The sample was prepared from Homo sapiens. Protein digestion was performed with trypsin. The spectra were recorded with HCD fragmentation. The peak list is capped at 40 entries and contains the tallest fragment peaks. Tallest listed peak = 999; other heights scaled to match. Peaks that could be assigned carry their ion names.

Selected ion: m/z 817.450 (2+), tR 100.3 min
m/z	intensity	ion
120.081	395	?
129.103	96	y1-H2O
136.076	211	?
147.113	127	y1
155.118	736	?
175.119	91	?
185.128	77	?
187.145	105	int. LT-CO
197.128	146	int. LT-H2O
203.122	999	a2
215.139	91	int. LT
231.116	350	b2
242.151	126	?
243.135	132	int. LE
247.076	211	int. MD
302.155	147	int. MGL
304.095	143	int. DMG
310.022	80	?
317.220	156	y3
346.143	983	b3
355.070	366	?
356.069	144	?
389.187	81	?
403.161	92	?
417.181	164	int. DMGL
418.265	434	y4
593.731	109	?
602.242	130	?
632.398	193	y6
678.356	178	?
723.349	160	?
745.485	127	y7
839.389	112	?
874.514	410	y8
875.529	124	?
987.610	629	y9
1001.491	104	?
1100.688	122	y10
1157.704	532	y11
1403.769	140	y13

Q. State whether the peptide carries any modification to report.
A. None.

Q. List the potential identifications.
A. VMDMGLLELTITAVK
Estimated confidence: 99%

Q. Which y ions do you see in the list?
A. y1, y3, y4, y6, y7, y8, y9, y10, y11 and y13.

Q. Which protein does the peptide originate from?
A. Autophagy-related protein 2 homolog B (ATG2B, Q96BY7), residues 1309 to 1323.

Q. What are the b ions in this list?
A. b2 and b3.